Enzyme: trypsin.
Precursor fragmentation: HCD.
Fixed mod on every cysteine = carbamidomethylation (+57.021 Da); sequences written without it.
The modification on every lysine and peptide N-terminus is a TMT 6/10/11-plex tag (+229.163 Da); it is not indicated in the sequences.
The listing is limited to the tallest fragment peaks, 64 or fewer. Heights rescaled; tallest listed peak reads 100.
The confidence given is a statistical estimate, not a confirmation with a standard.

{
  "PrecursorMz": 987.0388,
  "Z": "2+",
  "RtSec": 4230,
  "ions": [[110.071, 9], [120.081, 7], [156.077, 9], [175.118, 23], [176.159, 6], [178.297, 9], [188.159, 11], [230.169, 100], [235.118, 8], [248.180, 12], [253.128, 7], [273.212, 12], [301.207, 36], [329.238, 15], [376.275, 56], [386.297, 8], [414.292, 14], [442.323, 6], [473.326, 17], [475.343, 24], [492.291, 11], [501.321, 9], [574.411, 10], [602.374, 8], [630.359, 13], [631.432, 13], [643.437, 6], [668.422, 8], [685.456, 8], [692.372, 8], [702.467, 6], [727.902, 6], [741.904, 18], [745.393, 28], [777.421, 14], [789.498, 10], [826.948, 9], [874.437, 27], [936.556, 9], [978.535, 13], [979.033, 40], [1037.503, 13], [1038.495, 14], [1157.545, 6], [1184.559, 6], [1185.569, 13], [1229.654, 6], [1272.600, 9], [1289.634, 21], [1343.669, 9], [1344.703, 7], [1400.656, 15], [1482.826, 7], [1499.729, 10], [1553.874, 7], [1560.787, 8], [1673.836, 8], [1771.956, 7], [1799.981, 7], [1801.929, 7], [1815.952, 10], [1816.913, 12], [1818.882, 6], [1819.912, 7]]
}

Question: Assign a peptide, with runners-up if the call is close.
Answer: ALSEDEYFSAGVVK (prob. 0.99)

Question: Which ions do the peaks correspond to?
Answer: 120.08 -> immonium F, 230.17 -> tag ion, 273.21 -> a1+, 301.21 -> b1+, 376.28 -> y1+, 386.30 -> a2+, 414.29 -> b2+, 473.33 -> a3+, 475.34 -> y2+, 501.32 -> b3+, 574.41 -> y3+, 602.37 -> a4+, 630.36 -> b4+, 631.43 -> y4+, 685.46 -> y5-NH3+, 702.47 -> y5+, 745.39 -> b5+, 789.50 -> y6+, 874.44 -> b6+, 936.56 -> y7+, 978.54 -> precursor-NH3++, 1037.50 -> b7+, 1184.56 -> b8+

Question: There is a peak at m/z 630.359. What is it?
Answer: The ion observed at m/z 630.359 is b4+. It represents the first 4 residues (ALSE), charge 1+.

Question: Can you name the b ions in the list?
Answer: b1, b2, b3, b4, b5, b6, b7 and b8.